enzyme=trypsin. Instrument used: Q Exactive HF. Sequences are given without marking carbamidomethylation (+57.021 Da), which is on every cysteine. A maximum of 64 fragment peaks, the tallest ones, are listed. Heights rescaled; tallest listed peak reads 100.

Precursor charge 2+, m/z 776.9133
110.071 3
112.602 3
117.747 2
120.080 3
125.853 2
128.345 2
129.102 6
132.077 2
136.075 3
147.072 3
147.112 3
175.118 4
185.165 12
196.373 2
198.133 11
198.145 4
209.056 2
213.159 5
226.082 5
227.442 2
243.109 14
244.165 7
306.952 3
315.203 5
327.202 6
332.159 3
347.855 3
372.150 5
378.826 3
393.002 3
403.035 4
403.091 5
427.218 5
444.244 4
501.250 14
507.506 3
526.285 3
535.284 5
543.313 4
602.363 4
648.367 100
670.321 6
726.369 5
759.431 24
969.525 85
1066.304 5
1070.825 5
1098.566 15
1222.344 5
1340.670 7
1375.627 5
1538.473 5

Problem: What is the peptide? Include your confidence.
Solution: IVNQEPTIDVEAPK
Reliability: very strong, 99%

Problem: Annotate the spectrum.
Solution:
ion	m/z
y1-H2O	129.102
y1	147.112
a2	185.165
b2	213.159
y2	244.165
y3	315.203
b3	327.202
internal NQE	372.150
y4-NH3	427.218
y4	444.244
y5-NH3	526.285
y5	543.313
y9	969.525
y10	1098.566
y12	1340.670

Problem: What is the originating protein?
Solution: Troponin I (TnI), putative (A0A3Q0KDP5), residues 727 to 740; the same sequence is also encoded elsewhere (other genes: 2).

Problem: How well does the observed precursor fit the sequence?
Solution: The calculated m/z equals 776.9145; accordingly, the error equals -1.5 ppm.